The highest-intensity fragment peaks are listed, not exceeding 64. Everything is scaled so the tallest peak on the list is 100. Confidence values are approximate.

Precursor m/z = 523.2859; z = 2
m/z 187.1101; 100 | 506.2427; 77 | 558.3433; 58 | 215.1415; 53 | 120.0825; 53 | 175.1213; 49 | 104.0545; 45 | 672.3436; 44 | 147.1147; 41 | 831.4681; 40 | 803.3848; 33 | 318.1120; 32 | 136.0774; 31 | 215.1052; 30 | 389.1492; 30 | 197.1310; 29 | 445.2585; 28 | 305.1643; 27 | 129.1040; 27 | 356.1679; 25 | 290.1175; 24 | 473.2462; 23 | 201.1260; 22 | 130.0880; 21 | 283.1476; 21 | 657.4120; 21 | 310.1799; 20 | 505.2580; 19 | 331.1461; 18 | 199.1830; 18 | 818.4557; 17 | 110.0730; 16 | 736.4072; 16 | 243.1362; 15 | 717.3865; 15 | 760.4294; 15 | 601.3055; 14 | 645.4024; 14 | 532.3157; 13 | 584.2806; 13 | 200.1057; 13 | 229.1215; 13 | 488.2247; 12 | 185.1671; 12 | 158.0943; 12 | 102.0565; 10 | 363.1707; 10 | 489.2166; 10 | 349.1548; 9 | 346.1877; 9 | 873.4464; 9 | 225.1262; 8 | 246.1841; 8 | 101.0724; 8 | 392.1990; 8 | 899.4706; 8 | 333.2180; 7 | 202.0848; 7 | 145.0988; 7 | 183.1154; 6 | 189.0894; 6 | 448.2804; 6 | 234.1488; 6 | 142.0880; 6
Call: DVADLAQVSK
ID confidence: 0.99
Chemical formula: C44H76N12O17; Theoretical neutral mass: 1044.5451 Da; Measured neutral mass: 1044.557 Da
Peak assignments: 147.1147 y1 | 234.1488 y2 | 333.2180 y3 | 532.3157 y5 | 645.4024 y6 | 760.4294 y7 | 831.4681 y8 | 215.1052 b2 | 129.1040 y1-18 | 130.0880 y1-17 | 187.1101 a2 | 101.0724 Q immonium

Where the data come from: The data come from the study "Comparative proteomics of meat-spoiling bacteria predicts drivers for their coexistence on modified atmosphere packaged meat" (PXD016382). The peptides result from digestion with trypsin. Instrument = Q Exactive HF-X; fragmentation = HCD.